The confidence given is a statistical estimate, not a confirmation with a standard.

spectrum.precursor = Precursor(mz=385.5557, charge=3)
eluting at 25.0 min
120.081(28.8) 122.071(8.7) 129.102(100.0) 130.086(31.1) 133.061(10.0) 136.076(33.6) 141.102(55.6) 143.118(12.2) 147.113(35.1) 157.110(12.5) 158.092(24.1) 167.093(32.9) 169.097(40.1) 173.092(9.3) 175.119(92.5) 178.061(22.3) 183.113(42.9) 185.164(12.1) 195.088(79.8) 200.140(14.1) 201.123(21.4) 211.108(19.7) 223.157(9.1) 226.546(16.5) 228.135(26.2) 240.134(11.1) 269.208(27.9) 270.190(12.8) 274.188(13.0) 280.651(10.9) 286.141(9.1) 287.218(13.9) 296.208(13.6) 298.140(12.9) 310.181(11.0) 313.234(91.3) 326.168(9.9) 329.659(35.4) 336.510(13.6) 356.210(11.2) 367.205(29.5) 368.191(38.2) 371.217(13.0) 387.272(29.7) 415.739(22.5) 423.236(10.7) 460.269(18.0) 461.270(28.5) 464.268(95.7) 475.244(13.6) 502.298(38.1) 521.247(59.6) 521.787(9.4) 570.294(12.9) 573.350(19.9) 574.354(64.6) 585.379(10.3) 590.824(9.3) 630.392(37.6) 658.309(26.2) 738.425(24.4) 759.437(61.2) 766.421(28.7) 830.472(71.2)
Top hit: INPAEKDLVR (99%)
Mods: none
Formula: C50H87N15O16
Explained intensity: 31%
From protein: Theronine dehydrogenase-like Zn-dependent dehydrogenase (Ferpe_1637, H9UDV2)
Residues: 225-234
Protein's organism: Fervidobacterium pennivorans
Measured neutral mass: 1153.645 Da
Termini: one end was not made by the enzyme
Order not shown by the fragments: I1-N2
Fragment ions: 157.110 y1-H2O, 158.092 y1-NH3, 175.119 y1, 200.140 a2, 211.108 b2-NH3, 228.135 b2, 274.188 y2, 298.140 internal PAE, 371.217 y6-H2O++, 387.272 y3, 415.739 y7++, 464.268 y8++, 502.298 y4, 630.392 y5, 759.437 y6, 830.472 y7

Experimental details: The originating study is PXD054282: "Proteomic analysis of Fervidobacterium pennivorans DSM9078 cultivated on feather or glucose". Sample: Fervidobacterium pennivorans DSM 9078. Experimental condition: strain: DSM 9078; genome: CP003260. Protease for the digest: trypsin. Spectrometer: Orbitrap Exploris 480.